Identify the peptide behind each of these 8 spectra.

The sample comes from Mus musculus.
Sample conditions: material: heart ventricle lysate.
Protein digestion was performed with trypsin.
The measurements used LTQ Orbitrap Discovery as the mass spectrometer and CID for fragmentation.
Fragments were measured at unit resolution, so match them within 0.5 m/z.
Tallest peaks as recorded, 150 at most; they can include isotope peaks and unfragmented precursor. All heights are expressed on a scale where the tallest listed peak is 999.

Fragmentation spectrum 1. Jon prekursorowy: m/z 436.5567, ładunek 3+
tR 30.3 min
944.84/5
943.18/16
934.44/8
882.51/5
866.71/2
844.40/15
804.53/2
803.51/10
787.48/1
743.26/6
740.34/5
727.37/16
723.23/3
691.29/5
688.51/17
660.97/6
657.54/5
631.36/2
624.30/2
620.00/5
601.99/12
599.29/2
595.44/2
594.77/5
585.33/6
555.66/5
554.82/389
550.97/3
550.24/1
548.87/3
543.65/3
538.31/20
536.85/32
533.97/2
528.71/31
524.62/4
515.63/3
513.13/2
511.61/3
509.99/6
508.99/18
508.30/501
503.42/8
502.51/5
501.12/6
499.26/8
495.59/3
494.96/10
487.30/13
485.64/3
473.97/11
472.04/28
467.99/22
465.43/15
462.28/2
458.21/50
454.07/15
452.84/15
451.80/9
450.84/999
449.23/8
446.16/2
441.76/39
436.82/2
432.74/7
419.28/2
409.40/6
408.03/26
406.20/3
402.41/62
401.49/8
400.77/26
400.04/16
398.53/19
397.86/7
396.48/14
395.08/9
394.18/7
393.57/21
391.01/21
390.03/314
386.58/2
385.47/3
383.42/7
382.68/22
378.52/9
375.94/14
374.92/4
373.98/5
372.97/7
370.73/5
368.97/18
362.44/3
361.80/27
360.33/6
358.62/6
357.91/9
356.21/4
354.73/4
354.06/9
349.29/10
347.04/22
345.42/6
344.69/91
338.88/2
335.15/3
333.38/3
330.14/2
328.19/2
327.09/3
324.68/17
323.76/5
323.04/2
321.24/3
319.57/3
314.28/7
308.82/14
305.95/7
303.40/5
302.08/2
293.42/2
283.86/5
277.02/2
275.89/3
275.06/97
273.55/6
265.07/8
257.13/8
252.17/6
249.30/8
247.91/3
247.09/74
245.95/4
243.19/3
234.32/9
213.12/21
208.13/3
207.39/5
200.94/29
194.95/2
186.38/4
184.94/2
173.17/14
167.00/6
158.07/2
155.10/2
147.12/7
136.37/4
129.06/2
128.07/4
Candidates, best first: {"EYDPDGKGVISK": 0.90}
Labelled peaks: 275.06 (b2-H2O), 344.69 (y7++), 347.04 (y3), 390.03 (b3-H2O), 391.01 (b3-H2O isotope), 402.41 (y8++), 408.03 (b3), 441.76 (y9-H2O++), 450.84 (y9++), 508.30 (y10++), 528.71 (b10-H2O++)

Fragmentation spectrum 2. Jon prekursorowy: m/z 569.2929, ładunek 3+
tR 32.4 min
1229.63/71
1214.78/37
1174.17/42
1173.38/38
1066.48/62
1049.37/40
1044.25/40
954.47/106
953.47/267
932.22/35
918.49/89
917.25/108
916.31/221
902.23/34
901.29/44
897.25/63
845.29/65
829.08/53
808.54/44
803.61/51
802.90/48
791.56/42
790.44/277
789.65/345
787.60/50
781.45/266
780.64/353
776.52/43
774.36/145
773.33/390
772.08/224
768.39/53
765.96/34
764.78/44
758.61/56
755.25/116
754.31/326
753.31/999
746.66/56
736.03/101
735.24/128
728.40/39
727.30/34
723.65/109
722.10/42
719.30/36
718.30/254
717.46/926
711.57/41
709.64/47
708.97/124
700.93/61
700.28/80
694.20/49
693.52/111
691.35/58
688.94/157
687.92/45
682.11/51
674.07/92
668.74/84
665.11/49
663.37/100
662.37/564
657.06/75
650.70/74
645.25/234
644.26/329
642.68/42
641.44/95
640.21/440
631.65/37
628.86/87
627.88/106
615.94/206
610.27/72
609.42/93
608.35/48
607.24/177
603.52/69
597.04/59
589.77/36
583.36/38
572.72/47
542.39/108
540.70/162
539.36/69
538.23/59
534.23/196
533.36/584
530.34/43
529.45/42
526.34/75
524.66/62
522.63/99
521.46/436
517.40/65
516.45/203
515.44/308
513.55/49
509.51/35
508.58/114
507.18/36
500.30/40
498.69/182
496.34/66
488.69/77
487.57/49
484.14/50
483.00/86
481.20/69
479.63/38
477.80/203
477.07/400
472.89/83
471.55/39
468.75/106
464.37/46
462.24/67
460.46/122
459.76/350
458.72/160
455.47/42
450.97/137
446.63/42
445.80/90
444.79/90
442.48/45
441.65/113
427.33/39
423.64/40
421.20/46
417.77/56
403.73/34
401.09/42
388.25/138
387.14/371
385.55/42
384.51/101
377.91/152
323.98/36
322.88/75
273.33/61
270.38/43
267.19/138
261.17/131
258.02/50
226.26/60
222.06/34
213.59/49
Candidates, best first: {"SGKGFYIYQEGSKNK": 0.99}
Labelled peaks: 261.17 (y2), 267.19 (y5++), 458.72 (b8++), 459.76 (y11+++), 477.07 (b5 or y8++), 521.46 (y13+++), 533.36 (y5), 534.23 (y5 isotope), 615.94 (b11++), 640.21 (b6), 662.37 (y6), 663.37 (y6 isotope), 688.94 (y11++), 717.46 (y12++), 723.65 (b13++), 753.31 (b7), 754.31 (b7 isotope), 780.64 (b14++), 916.31 (b8), 917.25 (b8 isotope), 953.47 (y8), 954.47 (y8 isotope), 1066.48 (y9), 1229.63 (y10)

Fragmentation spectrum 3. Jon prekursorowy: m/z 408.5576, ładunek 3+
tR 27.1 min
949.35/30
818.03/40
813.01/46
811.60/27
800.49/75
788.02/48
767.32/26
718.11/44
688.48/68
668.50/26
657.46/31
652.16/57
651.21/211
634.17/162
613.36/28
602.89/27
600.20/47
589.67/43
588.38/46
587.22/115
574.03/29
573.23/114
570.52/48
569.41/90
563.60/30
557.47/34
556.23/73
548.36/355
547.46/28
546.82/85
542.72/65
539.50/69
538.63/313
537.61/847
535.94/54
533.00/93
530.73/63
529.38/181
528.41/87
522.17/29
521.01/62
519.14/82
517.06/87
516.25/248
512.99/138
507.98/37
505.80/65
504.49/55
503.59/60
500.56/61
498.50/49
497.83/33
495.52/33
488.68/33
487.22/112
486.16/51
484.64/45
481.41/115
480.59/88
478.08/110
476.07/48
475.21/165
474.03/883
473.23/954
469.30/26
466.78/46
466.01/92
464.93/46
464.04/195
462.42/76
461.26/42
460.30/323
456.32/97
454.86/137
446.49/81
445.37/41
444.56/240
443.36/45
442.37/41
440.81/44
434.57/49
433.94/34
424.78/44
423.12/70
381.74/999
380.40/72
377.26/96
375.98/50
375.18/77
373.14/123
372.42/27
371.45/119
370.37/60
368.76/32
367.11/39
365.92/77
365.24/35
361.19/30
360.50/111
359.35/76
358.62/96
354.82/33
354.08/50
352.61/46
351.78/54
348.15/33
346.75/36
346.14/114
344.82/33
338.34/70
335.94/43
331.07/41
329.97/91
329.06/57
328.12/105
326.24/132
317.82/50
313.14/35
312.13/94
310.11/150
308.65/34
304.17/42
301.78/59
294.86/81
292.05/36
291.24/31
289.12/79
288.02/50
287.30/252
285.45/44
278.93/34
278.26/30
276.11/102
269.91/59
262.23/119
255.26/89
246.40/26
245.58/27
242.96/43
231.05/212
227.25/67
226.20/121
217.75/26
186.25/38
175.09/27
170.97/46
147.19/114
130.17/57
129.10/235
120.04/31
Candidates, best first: {"KM[Oxidation]M[Oxidation]LDLNKAK": 0.99}
Labelled peaks: 129.10 (y1-H2O), 147.19 (y1), 276.11 (b2), 287.30 (y5++), 326.24 (b5++), 346.14 (y3), 423.12 (b3), 460.30 (y4), 461.26 (y4 isotope), 519.14 (b4-NH3), 548.36 (y9++), 573.23 (y5), 651.21 (b5), 652.16 (b5 isotope), 688.48 (y6)

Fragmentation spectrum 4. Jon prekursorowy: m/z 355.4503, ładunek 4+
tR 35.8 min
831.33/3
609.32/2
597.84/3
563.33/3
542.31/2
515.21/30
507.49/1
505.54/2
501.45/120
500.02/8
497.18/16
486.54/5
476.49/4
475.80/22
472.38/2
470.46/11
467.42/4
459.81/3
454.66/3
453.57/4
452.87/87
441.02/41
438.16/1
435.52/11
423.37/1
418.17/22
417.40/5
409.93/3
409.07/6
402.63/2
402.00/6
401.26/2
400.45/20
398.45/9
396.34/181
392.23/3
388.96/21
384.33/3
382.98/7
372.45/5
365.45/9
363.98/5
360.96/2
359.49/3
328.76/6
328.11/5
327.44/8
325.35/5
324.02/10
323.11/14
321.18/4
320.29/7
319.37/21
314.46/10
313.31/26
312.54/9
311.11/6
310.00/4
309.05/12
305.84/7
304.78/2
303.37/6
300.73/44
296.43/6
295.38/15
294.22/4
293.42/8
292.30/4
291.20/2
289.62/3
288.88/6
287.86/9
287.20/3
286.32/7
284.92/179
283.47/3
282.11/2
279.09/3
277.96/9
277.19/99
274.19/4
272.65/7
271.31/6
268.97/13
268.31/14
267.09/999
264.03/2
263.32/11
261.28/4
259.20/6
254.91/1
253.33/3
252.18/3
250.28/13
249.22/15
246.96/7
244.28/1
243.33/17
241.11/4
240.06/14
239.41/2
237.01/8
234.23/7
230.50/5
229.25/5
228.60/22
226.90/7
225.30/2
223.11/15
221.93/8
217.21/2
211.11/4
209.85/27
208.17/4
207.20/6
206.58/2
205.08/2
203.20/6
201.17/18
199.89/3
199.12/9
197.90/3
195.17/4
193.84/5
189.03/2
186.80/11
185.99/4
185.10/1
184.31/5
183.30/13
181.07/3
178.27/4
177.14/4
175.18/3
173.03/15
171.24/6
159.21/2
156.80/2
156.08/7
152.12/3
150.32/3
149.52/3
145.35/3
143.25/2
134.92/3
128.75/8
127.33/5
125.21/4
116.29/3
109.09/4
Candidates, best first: {"SKSDPIM[Oxidation]LLKDR": 0.90}
Labelled peaks: 284.92 (b3-H2O), 396.34 (y6++), 452.87 (y7++), 501.45 (y8++ or b9++), 515.21 (b5)

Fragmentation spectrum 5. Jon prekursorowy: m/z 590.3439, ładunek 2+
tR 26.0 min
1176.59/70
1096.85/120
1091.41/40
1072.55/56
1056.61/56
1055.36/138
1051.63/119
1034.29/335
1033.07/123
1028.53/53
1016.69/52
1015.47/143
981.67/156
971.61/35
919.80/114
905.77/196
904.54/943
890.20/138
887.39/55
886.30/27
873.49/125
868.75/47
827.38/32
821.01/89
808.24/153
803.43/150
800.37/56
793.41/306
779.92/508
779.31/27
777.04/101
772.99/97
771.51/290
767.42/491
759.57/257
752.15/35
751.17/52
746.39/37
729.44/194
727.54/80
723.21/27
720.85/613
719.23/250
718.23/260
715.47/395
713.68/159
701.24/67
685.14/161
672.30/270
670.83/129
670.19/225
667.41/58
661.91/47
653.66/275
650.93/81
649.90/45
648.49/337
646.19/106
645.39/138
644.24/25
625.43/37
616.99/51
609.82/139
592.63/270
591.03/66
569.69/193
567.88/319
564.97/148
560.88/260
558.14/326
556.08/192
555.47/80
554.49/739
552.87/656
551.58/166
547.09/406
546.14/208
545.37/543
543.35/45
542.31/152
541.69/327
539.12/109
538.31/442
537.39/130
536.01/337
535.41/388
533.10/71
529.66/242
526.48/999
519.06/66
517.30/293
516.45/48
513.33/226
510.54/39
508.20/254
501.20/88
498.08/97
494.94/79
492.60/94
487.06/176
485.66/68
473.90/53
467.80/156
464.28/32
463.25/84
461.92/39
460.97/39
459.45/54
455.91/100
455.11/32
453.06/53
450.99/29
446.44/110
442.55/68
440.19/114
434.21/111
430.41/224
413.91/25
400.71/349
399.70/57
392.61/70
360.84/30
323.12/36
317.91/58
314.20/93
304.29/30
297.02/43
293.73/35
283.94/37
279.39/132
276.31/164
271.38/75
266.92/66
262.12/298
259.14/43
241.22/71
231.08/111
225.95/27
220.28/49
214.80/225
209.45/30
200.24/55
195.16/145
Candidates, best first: {"FKGKATLTADK": 0.90}
Labelled peaks: 259.14 (b2-NH3), 262.12 (y2), 276.31 (b2), 434.21 (y4), 547.09 (y5), 648.49 (y6), 729.44 (b7-NH3), 746.39 (b7), 904.54 (y9), 1015.47 (b10-H2O or y10-NH3)

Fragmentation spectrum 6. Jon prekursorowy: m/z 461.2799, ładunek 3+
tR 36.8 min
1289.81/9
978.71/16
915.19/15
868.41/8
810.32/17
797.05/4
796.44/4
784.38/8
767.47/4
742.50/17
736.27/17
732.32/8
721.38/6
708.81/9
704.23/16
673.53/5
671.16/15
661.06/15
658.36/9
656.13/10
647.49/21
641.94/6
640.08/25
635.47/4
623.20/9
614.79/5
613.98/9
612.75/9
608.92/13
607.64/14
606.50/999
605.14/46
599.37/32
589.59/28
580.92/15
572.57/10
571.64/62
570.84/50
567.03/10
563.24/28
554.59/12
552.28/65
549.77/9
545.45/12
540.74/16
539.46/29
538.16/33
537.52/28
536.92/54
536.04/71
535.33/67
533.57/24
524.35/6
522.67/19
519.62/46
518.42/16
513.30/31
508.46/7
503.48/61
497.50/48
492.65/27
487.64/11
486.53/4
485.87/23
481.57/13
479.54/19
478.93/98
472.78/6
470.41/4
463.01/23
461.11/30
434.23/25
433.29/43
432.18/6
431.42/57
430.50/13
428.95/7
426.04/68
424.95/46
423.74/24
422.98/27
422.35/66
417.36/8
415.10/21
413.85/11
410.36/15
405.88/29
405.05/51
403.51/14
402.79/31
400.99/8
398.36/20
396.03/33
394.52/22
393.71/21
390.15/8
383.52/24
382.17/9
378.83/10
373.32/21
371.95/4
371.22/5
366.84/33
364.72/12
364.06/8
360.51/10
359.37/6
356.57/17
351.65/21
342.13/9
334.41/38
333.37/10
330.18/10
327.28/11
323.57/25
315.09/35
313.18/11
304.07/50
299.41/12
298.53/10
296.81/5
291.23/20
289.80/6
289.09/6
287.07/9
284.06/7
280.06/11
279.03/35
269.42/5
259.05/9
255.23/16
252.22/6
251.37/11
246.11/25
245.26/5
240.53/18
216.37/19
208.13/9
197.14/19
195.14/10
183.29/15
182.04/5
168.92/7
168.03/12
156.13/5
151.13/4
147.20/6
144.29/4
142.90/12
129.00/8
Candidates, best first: {"AVAALLTNPEVRK": 0.99}
Labelled peaks: 422.35 (y7++), 478.93 (y8++), 513.30 (y4-H2O), 535.33 (y9++), 539.46 (b6), 570.84 (y10++), 606.50 (y11++)

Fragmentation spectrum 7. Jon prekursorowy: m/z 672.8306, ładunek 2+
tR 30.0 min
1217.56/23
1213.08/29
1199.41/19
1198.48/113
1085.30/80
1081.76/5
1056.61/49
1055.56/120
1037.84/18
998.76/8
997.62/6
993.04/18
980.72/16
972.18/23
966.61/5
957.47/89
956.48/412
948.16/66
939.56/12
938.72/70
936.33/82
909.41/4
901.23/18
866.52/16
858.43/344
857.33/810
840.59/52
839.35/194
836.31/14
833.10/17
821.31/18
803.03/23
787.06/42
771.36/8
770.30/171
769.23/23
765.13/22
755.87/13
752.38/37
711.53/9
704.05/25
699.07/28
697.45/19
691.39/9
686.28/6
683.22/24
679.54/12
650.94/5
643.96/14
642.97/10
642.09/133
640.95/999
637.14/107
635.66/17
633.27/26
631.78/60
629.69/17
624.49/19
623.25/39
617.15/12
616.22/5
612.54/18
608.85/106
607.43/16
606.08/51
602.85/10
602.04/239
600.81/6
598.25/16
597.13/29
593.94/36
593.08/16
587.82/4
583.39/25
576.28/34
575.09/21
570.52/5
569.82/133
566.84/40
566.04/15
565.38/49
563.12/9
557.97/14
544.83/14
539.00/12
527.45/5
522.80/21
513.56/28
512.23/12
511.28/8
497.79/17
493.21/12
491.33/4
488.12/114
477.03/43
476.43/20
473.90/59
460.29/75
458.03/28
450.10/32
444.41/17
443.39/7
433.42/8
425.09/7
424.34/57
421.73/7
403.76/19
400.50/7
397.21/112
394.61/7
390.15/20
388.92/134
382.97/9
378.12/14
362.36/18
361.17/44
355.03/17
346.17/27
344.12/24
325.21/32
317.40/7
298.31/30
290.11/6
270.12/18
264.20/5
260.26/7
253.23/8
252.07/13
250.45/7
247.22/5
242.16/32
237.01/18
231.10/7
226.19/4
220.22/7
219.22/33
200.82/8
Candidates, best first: {"AAM[Oxidation]VVSEEDHLK": 0.99}
Labelled peaks: 242.16 (y2-H2O), 361.17 (a4), 388.92 (b4), 397.21 (y3), 460.29 (a5), 488.12 (b5), 575.09 (b6), 602.04 (y10++), 623.25 (y5-H2O), 637.14 (y11++), 640.95 (y5), 642.09 (y5 isotope), 752.38 (y6-H2O), 770.30 (y6), 771.36 (y6 isotope), 839.35 (y7-H2O), 857.33 (y7), 858.43 (y7 isotope), 948.16 (b9), 956.48 (y8), 957.47 (y8 isotope), 1055.56 (y9), 1056.61 (y9 isotope), 1085.30 (b10), 1198.48 (b11), 1199.41 (b11 isotope)

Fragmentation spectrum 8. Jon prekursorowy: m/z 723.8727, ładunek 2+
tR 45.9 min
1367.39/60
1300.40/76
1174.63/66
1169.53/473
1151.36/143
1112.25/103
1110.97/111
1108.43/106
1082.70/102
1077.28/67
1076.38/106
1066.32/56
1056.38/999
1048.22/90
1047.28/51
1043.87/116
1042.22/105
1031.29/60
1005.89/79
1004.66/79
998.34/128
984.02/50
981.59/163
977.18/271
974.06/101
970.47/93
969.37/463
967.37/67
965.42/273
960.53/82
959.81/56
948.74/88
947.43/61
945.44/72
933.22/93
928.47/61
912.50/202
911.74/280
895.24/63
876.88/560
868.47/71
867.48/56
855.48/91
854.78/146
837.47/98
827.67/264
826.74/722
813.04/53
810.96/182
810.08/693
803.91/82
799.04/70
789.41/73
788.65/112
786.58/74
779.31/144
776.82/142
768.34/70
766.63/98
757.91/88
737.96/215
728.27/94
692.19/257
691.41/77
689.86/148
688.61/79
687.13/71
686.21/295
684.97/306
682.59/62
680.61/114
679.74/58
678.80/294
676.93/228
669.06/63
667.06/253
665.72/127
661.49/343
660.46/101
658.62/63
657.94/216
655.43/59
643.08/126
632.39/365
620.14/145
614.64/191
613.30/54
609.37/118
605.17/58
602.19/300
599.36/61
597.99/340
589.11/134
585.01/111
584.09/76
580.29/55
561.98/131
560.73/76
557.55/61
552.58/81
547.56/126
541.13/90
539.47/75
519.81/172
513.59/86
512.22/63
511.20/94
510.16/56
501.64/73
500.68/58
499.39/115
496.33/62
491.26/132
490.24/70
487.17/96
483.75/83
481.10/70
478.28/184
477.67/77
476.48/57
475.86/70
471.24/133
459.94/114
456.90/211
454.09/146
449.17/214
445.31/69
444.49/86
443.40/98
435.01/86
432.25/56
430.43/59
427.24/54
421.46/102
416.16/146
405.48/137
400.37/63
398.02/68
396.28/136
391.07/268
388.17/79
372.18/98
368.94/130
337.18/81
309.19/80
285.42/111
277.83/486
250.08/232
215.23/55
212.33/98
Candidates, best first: {"KYADTIYNISMK": 0.90}
Labelled peaks: 277.83 (y2), 478.28 (y4 or b4), 692.19 (b6), 855.48 (b7), 868.47 (y7), 969.37 (y8), 970.47 (y8 isotope), 1066.32 (y9-H2O), 1169.53 (b10)